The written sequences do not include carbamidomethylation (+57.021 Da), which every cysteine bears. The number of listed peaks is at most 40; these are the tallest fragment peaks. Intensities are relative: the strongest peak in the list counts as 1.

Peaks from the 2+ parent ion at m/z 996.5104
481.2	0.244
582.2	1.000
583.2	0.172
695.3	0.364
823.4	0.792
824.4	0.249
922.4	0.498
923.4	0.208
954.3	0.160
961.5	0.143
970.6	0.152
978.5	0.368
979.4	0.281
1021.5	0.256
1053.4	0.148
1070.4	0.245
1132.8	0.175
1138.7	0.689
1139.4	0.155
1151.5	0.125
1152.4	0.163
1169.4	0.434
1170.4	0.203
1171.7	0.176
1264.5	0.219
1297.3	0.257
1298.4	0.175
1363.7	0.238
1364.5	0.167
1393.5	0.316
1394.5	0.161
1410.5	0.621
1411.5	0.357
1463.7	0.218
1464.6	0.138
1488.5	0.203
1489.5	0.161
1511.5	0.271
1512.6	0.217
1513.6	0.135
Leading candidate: GLAEDIENEVVQITWNR[Label:13C(6)] - near certain
Modifications: a heavy SILAC label on R17 | Elemental formula: C80[13C]6H136N24O30 | Error: +0.4 ppm | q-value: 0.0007 | Source protein: 116 kDa U5 small nuclear ribonucleoprotein component (EFTUD2, Q15029) | Protein positions: 695-711 | Taxon: Homo sapiens | Observed mass: 1991.006 Da | Stretches of unproven order: G1-I6, N8-E9, W15-R17
Fragment ions:
y(4)	582.2
y(6)	823.4
b(13)	1410.5
y(7)	922.4
b(11)	1169.4
y(5)	695.3
b(13) isotope	1411.5
y(11)	1393.5
b(14)	1511.5
b(12)	1297.3
y(8)	1021.5
y(6) isotope	824.4
b(10)	1070.4
y(3)	481.2
y(10)	1264.5
b(14) isotope	1512.6
y(7) isotope	923.4
b(11) isotope	1170.4
b(12) isotope	1298.4
y(4) isotope	583.2
b(11)-NH3	1152.4
y(11) isotope	1394.5
b(9)-NH3	954.3
b(10)-NH3	1053.4
b(11)-H2O	1151.5

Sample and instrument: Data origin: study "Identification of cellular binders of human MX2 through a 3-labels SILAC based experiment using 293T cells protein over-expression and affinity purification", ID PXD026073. The sample analysed here came from Homo sapiens. Sample conditions: strain: 293T; material: cell lysate; extract: streptavidin affinity purification. Cleavage enzyme: trypsin. For these measurements the instrument was LTQ Orbitrap Velos. Fragments were measured at unit resolution, so match them within 0.5 m/z.